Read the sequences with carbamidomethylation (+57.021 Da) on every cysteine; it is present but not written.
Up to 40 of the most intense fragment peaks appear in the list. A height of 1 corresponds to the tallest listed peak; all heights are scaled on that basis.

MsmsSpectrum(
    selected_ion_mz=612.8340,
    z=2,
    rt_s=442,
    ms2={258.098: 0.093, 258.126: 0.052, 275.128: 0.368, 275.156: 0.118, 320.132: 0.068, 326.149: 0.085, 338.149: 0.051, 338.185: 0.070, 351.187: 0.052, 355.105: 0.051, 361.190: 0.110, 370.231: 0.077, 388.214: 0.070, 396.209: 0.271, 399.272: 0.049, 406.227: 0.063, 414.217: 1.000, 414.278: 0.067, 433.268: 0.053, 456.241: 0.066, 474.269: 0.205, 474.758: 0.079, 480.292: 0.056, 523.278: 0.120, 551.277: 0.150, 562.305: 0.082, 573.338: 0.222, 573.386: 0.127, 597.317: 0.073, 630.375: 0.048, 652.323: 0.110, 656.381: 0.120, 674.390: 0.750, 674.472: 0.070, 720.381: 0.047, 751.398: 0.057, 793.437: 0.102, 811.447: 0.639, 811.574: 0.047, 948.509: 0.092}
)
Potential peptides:
- YLHHTVLEGR, probability 0.99
Precursor error: +10.1 ppm
Intensity explained: 76%
Bonds covered: 6 of 9
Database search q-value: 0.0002
From protein: Predicted protein (LOC123413361, F2CVE1)
Protein positions: 168-177
Neutral mass: 1223.653 Da
What each peak is: 361.190 y3, 474.269 y4, 573.338 y5, 674.390 y6, 811.447 y7, 406.227 y7++, 948.509 y8, 474.758 y8++, 414.217 b3, 551.277 b4, 652.323 b5, 751.398 b6, 656.381 y6-H2O, 793.437 y7-H2O, 396.209 b3-H2O, 523.278 a4, 275.128 internal HH, 338.185 internal HTV, 388.214 internal LHH

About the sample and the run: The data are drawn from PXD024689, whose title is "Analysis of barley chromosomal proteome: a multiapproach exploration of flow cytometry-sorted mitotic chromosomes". In terms of species, the sample is from Hordeum vulgare. For digestion, trypsin was used. The peptides were measured on maXis.